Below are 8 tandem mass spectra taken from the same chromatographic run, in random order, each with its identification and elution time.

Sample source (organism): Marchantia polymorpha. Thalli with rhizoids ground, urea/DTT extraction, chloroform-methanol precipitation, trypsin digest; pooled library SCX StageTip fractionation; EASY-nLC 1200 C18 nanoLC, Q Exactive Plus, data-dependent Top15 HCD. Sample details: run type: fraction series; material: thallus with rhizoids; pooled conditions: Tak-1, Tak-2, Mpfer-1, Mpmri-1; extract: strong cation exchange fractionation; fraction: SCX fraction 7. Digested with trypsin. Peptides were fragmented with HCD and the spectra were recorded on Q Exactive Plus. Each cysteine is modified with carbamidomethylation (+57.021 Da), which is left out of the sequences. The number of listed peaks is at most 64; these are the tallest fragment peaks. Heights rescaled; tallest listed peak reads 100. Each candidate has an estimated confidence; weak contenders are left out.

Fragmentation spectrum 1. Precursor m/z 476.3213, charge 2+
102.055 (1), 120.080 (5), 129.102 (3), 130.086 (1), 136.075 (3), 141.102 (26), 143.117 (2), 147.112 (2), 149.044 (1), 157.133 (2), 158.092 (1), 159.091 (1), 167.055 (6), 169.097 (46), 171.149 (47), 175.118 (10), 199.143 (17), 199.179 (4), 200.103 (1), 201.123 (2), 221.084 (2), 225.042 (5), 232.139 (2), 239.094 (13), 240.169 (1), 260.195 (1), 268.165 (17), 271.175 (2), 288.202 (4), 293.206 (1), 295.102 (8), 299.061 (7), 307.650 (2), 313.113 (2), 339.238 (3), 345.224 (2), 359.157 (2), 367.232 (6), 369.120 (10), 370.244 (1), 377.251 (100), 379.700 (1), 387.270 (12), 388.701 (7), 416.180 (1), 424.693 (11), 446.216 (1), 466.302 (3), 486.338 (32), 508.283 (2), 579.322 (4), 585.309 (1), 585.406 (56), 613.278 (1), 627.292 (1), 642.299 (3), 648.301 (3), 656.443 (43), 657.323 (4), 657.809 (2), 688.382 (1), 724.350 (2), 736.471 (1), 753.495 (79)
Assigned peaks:
int PA-CO 141.10
y1-NH3 158.09
int PA 169.10
a2 171.15
y1 175.12
b2 199.14
int VPA 268.17
y2-NH3 271.18
y2 288.20
y5²⁺ 293.21
a4 339.24
b4 367.23
y3-NH3 370.24
y7²⁺ 377.25
y3 387.27
b5 466.30
y4 486.34
y5 585.41
y6 656.44
y7-NH3 736.47
y7 753.50
Top hit: VVPAVVVLR (99%)
tR = 70.4 min

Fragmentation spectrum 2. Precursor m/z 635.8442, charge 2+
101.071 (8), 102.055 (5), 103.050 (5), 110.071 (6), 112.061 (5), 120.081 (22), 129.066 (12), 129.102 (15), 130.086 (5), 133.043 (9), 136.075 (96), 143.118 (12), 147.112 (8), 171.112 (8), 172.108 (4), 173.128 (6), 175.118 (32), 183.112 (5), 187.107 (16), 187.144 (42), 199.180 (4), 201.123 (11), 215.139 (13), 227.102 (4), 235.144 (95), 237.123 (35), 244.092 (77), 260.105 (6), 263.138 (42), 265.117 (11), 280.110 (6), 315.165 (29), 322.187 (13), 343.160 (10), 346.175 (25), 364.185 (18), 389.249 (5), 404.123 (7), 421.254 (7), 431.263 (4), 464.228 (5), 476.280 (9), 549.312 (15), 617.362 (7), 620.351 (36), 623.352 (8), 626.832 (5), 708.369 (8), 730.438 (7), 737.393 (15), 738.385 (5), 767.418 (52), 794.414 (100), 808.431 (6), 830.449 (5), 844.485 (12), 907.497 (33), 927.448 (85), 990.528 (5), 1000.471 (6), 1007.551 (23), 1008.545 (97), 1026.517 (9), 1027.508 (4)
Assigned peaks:
imm(F) 120.08
imm(Y) 136.08
int IG-CO 143.12
int IG 171.11
int VT-CO 173.13
y1 175.12
int VT-H2O 183.11
int TI-CO 187.14
int VT 201.12
int TI 215.14
a2 235.14
b2 263.14
b3-H2O 346.18
b3 364.19
y3 389.25
y4 476.28
y5 623.35
p-H2O²⁺ 626.83
y6 737.39
y7 794.41
y8 907.50
y9-H2O 990.53
y9 1008.55
Top hit: YVTIGNFSTLR (99%)
tR = 77.7 min

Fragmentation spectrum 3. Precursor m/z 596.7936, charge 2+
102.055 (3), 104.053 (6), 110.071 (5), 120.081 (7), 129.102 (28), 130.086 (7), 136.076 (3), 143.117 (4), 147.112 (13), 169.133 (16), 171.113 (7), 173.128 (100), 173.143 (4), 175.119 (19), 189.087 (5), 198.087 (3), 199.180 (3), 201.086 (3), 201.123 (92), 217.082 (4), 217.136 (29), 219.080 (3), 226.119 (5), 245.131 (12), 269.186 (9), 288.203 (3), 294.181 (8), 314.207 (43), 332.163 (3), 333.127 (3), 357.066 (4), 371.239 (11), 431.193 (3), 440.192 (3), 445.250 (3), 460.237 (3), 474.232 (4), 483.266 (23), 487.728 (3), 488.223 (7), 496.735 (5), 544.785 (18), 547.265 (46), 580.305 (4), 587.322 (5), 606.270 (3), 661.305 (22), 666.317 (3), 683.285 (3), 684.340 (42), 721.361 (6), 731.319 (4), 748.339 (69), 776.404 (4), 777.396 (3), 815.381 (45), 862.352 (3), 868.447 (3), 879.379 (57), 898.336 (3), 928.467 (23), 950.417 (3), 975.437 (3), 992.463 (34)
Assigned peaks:
imm(M) 104.05
a2 173.13
y1 175.12
b2 201.12
int IM-CO 217.14
int MS 219.08
int PQ 226.12
int IM 245.13
b3 314.21
int IMS 332.16
y7²⁺ 440.19
b4 445.25
y4-CH4SO 483.27
y8-H2O²⁺ 487.73
y8-NH3²⁺ 488.22
y8²⁺ 496.74
y4 547.27
y5 661.31
y6-CH4SO 684.34
y6-NH3 731.32
y6 748.34
y7-CH4SO 815.38
y7-NH3 862.35
y7 879.38
y8-CH4SO 928.47
y8-NH3 975.44
y8 992.46
Top hit: SIIMSNPQM[Oxidation]R (99%)
tR = 40.4 min

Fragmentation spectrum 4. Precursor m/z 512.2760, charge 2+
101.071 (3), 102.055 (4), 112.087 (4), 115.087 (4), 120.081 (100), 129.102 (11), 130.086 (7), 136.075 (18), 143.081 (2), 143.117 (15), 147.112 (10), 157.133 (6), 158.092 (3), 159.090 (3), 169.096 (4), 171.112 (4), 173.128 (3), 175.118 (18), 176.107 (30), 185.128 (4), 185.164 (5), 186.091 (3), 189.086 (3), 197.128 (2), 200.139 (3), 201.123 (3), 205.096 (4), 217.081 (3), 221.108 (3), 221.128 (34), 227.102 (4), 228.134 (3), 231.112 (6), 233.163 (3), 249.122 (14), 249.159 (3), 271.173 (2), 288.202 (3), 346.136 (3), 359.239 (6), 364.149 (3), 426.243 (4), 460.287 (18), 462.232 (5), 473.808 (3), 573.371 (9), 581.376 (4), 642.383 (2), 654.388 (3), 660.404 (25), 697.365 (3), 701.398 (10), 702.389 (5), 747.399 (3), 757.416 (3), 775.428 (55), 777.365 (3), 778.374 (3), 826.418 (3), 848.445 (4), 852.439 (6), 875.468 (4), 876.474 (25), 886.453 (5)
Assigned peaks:
imm(R-NH3) 112.09
imm(F) 120.08
int AL-CO 157.13
y1-NH3 158.09
int SL-CO 173.13
y1 175.12
int AL 185.13
int TD-CO 189.09
int SL 201.12
int TD 217.08
a2 221.13
b2-H2O 231.11
b2 249.12
y2-NH3 271.17
y2 288.20
b3-H2O 346.14
y3 359.24
b3 364.15
y4 460.29
y5 573.37
y6 660.40
y7-H2O 757.42
y7 775.43
y8 876.47
Top hit: FTDSLTALR (99%)
tR = 64.0 min

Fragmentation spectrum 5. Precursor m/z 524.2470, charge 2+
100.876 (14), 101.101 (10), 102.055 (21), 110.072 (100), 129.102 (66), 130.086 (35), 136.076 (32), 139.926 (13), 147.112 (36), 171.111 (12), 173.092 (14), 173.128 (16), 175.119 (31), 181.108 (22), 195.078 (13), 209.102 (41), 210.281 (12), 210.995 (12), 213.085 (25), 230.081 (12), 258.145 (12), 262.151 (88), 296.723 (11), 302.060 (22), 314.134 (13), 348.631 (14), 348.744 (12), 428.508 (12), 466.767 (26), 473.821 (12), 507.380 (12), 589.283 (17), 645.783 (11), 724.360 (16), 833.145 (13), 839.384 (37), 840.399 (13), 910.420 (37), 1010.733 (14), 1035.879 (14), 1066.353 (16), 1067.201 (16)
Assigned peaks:
imm(H) 110.07
y1 175.12
a2 181.11
b2 209.10
y2 262.15
y6 724.36
y7 839.38
y8 910.42
Top hit: HADTVFDSR (98%)
tR = 23.9 min

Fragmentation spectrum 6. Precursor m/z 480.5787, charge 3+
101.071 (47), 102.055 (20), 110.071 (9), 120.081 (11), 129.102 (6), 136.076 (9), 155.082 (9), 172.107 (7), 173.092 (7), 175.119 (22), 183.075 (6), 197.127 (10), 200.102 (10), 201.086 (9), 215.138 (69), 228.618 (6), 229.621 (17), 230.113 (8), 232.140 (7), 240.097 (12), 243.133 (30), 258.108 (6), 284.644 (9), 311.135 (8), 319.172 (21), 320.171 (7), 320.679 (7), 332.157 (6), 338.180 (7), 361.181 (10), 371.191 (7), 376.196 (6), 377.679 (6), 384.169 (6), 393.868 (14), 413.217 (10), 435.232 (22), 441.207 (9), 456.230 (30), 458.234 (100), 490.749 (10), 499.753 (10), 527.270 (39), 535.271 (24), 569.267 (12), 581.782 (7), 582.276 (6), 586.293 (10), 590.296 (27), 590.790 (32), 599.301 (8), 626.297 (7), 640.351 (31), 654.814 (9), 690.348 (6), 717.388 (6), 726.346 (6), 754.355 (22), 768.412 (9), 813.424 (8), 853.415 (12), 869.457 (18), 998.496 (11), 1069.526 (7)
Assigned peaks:
imm(Q) 101.07
imm(E) 102.06
imm(H) 110.07
int QA-CO 172.11
int AE-CO 173.09
y1 175.12
int AE-H2O 183.08
int QA 200.10
int AE 201.09
a2 215.14
y4²⁺ 228.62
int TQ 230.11
y2 232.14
int EQ-H2O 240.10
b2 243.13
int EQ 258.11
y3 319.17
y6²⁺ 320.68
b3 371.19
y7-NH3²⁺ 376.20
y8²⁺ 435.23
y4 456.23
y9-H2O²⁺ 490.75
y9²⁺ 499.75
y5 527.27
y10²⁺ 535.27
y11-H2O²⁺ 590.30
y11-NH3²⁺ 590.79
y11²⁺ 599.30
y6 640.35
y12-H2O²⁺ 654.81
y7 768.41
y8 869.46
y9 998.50
y10 1069.53
Top hit: LEQAETQLAHSGR (99%)
tR = 28.8 min

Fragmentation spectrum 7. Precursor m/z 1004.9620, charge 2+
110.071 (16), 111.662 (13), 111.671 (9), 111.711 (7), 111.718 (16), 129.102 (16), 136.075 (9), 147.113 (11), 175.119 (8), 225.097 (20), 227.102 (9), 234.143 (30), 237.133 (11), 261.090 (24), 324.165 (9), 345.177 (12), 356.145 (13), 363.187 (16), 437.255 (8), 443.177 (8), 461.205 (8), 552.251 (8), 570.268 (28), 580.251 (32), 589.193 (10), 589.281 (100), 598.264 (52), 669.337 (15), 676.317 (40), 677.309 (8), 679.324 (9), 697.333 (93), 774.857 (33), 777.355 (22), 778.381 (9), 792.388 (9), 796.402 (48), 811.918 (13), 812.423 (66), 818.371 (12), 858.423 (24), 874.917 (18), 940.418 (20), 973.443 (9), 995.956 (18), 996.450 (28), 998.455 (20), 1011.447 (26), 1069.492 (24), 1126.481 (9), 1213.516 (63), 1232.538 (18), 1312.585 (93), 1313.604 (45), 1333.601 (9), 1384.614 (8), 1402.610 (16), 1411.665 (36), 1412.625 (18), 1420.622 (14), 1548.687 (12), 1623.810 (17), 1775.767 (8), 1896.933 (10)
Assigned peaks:
imm(H) 110.07
y1-H2O 129.10
imm(Y) 136.08
y1 147.11
int SH 225.10
int PE 227.10
y2 234.14
int HV 237.13
b2 261.09
int SHV 324.17
y3-H2O 345.18
int PEE 356.15
y3 363.19
int SPEE 443.18
b4 461.21
a5 570.27
b5-H2O 580.25
y5 589.28
b5 598.26
a6 669.34
y6 676.32
b6-H2O 679.32
b6 697.33
y14²⁺ 774.86
y7 777.36
b7-H2O 778.38
b7 796.40
y15²⁺ 818.37
y16²⁺ 874.92
y8 940.42
p-H2O²⁺ 995.96
p-NH3²⁺ 996.45
b9 998.46
y9 1011.45
b10 1069.49
y10 1126.48
y11 1213.52
b11 1232.54
y12 1312.59
b12 1333.60
b13-H2O 1402.61
y13 1411.67
b13 1420.62
y14 1548.69
b16 1775.77
Top hit: MELSHVVSDAYTSPEESK (99%)
tR = 65.5 min

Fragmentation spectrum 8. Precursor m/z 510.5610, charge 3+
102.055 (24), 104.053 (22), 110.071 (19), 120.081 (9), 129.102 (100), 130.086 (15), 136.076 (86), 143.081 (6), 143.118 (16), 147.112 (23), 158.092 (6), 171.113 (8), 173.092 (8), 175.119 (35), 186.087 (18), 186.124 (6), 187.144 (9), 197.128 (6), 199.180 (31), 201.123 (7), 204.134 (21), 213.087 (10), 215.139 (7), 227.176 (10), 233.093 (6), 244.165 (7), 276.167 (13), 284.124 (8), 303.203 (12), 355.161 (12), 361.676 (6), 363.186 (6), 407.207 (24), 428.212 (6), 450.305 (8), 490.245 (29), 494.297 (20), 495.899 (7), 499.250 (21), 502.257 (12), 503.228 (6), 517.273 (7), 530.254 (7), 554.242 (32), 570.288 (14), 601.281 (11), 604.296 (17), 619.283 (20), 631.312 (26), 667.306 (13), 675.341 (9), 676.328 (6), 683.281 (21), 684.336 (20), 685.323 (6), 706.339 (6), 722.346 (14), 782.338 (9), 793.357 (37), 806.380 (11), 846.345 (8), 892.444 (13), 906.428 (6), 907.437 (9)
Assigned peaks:
imm(E) 102.06
imm(M) 104.05
imm(Y) 136.08
y1-NH3 158.09
y1 175.12
y2 276.17
int PDA 284.12
int PDAA 355.16
y3 407.21
b4 428.21
y4-CH4SO 490.25
b5 499.25
y4 554.24
b6 570.29
y5-CH4SO 619.28
b7-NH3 667.31
y5 683.28
b7 684.34
y6 846.35
Top hit: KSPDAANYEM[Oxidation]MTR (95%)
tR = 34.8 min